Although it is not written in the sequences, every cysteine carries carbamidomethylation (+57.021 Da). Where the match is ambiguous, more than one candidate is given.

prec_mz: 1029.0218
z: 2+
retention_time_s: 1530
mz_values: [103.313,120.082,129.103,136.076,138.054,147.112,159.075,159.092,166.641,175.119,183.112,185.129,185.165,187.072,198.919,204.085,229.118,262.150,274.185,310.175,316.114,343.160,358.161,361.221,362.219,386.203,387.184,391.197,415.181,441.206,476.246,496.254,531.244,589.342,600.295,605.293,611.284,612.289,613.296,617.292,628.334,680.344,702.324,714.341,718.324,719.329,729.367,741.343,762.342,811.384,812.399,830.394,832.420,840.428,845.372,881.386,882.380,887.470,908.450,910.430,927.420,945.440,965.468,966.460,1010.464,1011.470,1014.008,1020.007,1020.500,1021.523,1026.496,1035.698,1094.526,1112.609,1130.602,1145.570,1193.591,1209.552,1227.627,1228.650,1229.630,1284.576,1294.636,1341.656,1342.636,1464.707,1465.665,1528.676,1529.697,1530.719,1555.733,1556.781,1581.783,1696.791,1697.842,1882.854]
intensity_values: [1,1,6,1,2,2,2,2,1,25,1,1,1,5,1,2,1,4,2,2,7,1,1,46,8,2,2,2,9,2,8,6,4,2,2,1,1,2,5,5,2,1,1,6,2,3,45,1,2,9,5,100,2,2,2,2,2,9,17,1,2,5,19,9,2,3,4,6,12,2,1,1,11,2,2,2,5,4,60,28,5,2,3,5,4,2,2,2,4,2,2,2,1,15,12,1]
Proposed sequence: LANSVDVGSLRDPQEDSVR 0.99
Calculated mass: 2056.0185 Da
Precursor mass error: +5.1 ppm
Bond coverage: 10 of 18
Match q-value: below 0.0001
Precursor neutral mass: 2056.029 Da
Order taken from the database: L1-A2, N3-S4, V5-D6, V7-R11, P13-Q14
Peak labels:
175.119  y1
185.129  b2
274.185  y2
361.221  y3
386.203  b4
476.246  y4
600.295  b6
605.293  y5
729.367  y13^2
812.399  y7-H2O
830.394  y7
927.420  y8-H2O
945.440  y8
1020.007  precursor-H2O^2
1020.500  precursor-NH3^2
1112.609  b11
1227.627  b12
1341.656  y12-NH3
1555.733  y14-NH3
1581.783  b15
1696.791  b16

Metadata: The sample material stems from Arabidopsis thaliana. Recorded for this sample: strain: Col-0; material: seedling nuclei; time: 15-day-old seedlings; medium: MS medium with 1% sucrose; extract: nuclear protein extract. For digestion, trypsin was used. Spectra were acquired on Q Exactive Plus.